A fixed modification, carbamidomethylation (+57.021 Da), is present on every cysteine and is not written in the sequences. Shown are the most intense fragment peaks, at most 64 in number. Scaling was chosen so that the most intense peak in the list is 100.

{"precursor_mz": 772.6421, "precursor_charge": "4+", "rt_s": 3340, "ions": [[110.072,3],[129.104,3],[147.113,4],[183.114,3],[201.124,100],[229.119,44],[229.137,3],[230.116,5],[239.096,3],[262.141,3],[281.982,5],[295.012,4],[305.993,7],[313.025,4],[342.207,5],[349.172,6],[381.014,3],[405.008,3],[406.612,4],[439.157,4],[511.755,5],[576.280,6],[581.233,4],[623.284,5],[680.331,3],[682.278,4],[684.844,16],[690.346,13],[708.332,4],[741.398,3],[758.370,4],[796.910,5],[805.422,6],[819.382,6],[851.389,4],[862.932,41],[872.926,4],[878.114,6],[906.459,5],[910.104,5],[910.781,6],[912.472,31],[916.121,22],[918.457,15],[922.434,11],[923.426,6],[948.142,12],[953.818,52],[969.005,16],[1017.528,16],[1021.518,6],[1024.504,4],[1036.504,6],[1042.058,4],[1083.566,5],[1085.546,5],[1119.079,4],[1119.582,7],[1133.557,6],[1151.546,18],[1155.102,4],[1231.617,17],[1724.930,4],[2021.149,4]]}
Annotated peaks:
147.113  y1
262.141  y2
349.172  y3
690.346  y6
819.382  y7
918.457  y8
1017.528  y9
1231.617  y11
684.844  y12++
741.398  y13++
805.422  y14++
862.932  y15++
912.472  y16++
969.005  y17++
1083.566  y19++
1119.079  y20++
916.121  y25+++
953.818  y26+++
229.119  b2
342.207  b3
851.389  b8
922.434  b9
1151.546  b11
576.280  b11++
1085.546  b20++
129.104  y1-H2O
796.910  y14-NH3++
1024.504  y18-NH3++
201.124  a2
230.116  internal-TQ
439.157  internal-DEGH
110.072  Imm-H
1119.582  y20++ 13C
Suggested sequence: DLIDEGHAATQLVN(deam)QLHDVVVENNLSDK - probable; or DLIDEGHAATQLVNQ(deam)LHDVVVENNLSDK - unlikely
Same sequence; the site is what is uncertain.
Explained intensity: 77% | Bond coverage: 18 of 27 | Species: Homo sapiens | Order taken from the database: D1-L2, D4-A8, T10-Q11, D18-V19, N23-L25

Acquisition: The sample derives from Homo sapiens. Digest: trypsin. Ions fragmented via HCD.